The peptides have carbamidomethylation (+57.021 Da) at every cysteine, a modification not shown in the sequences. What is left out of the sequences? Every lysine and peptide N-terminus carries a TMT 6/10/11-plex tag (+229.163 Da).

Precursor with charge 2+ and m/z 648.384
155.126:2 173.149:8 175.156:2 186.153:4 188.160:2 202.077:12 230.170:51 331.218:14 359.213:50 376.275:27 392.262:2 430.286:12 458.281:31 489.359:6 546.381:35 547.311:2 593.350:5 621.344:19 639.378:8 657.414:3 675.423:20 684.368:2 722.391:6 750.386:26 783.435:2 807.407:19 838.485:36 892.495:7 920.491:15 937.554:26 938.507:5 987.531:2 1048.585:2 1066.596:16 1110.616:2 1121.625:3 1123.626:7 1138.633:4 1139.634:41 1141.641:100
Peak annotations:
y1 +K	376.275
y2 +L	489.359
y3 +G	546.381
y4 +E	675.423
y5 +Y	838.485
y6 +V	937.554
b1 +E	359.213
b2 +V	458.281
b3 +Y	621.344
b4 +E	750.386
b5 +G	807.407
b6 +L	920.491
y4-H2O	657.414
a1	331.218
a2	430.286
a3	593.350
a4	722.391
a6	892.495
precursor-H2O++	639.378
whole tag	230.170
Top hit: EVYEGLK 99%
Bonds covered: 6 of 6
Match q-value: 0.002
Neutral mass: 1294.753 Da
Residues whose order the peaks leave open: none

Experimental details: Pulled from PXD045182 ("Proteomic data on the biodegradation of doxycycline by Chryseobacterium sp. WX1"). Sampled organism(s): Chryseobacterium sp. P567. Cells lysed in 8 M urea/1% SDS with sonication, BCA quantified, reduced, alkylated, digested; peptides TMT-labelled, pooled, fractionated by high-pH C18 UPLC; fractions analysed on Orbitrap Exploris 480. Proteolysis was carried out with trypsin. Fragmentation by HCD; spectra measured on Orbitrap Exploris 480.